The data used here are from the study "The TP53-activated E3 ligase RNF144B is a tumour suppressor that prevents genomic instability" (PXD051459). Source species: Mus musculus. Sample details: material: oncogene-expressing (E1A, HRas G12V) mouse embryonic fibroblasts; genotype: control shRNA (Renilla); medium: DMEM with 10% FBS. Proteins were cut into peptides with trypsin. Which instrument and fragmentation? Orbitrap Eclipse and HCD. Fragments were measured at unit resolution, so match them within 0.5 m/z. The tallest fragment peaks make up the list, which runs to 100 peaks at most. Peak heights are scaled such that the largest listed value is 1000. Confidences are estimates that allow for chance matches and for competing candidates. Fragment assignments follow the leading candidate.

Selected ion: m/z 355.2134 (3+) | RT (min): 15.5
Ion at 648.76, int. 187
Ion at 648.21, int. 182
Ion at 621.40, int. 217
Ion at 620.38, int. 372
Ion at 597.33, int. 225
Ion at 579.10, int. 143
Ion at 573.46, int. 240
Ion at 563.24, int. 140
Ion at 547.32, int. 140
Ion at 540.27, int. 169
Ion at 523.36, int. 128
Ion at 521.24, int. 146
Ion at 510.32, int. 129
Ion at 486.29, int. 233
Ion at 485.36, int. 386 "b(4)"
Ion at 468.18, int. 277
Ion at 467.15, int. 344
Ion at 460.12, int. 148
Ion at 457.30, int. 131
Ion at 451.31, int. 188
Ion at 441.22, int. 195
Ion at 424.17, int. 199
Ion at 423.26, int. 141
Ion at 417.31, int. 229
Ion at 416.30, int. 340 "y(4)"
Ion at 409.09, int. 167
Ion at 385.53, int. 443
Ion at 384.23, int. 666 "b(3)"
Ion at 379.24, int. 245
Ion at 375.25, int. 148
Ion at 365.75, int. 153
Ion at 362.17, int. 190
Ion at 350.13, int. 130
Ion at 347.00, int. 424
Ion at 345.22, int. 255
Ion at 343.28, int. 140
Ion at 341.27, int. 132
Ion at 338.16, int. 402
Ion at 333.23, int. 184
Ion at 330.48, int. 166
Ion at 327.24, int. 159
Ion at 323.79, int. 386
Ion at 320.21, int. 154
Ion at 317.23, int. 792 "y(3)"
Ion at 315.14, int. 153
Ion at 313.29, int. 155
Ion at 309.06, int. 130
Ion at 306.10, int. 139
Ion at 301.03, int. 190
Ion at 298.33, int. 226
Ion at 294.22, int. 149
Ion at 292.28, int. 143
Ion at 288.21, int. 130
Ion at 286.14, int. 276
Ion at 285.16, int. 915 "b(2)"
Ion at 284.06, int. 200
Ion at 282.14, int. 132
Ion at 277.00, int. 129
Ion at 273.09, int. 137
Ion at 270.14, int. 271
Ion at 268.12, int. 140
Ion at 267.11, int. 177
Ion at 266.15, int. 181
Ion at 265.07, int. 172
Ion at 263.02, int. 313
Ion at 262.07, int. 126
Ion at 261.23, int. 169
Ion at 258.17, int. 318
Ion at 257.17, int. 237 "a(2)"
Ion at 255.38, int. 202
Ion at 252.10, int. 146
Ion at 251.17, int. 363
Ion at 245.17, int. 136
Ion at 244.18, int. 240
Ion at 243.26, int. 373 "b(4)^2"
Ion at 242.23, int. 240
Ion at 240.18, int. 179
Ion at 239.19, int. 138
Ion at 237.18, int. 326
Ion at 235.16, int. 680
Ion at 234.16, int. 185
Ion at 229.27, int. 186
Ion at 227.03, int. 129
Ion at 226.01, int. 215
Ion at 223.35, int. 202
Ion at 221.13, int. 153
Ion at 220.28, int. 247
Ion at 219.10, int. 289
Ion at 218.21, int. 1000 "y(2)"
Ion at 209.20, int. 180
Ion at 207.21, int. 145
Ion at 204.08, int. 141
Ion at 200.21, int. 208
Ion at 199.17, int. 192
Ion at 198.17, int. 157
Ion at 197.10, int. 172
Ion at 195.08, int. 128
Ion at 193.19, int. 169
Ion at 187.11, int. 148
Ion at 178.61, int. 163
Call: RQVTYVVAK (prob. 95%)
Molecular formula: C48H82N14O13
Theoretical neutral mass: 1062.6186 Da
Precursor mass error: -0.2 ppm
Bond coverage: 6 of 8
Protein: pre-rRNA 2'-O-ribose RNA methyltransferase FTSJ3 (Ftsj3, Q9DBE9)
Organism: Mus musculus
Stretches of unproven order: R1-Q2, A8-K9